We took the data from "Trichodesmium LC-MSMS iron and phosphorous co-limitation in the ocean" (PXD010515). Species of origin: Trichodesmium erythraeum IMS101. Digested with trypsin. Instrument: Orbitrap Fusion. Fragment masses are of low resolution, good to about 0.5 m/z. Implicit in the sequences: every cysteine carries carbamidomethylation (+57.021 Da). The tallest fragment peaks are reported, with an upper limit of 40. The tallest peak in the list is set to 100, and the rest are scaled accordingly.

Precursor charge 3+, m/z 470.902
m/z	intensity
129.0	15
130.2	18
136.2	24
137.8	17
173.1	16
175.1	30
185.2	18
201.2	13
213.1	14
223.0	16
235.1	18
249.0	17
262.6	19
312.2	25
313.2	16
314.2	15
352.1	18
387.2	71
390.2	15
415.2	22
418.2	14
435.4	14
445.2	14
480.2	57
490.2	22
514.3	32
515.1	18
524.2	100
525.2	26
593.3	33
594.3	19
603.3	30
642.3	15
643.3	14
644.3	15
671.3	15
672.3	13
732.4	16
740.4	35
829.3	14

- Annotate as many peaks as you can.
  y1 at 175.1, y4 at 480.2, y5 at 593.3, y6 at 740.4, b3 at 387.2, b4 at 524.2, b4^2 at 262.6, b5 at 671.3, y7-18^2 at 435.4, a1 at 129.0, b4 M+1 at 525.2

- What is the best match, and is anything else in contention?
  RDDHFFITGFR
Confidence in the match: 99%